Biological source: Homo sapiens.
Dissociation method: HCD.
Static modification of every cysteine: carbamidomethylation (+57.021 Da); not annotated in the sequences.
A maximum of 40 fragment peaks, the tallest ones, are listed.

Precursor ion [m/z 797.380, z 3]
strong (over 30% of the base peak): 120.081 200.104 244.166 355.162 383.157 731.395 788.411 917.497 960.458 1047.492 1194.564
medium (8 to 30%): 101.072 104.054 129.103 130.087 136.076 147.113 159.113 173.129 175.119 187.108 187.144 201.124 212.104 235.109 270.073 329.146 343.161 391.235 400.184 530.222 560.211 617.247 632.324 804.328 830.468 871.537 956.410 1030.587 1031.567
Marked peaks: 147.113 [y1]; 632.324 [y5]; 731.395 [y6]; 830.468 [y7]; 917.497 [y8]; 1030.587 [y9]; 200.104 [b2]; 329.146 [b3]; 400.184 [b4]; 560.211 [b5]; 956.410 [b9]; 129.103 [y1-H2O]; 130.087 [y1-NH3]; 383.157 [b4-NH3]; 159.113 [internal SV-CO]; 173.129 [internal LS-CO]; 187.108 [internal SV]; 201.124 [internal LS]; 343.161 [internal VQN[+0.9840]]; 101.072 [imm. Q]; 104.054 [imm. M]
Top candidate: AQEACGPLEMDSALSVVQN[+0.9840]LEK
Reliability: toss-up
Runners-up: AQEACGPLEMDSALSVVQ[+0.9840]NLEK (toss-up)
These differ only in where the modification sits.
From protein: Talin-1 (TLN1, Q9Y490)
Residues: 1041-1062
Precursor neutral mass: 2389.118 Da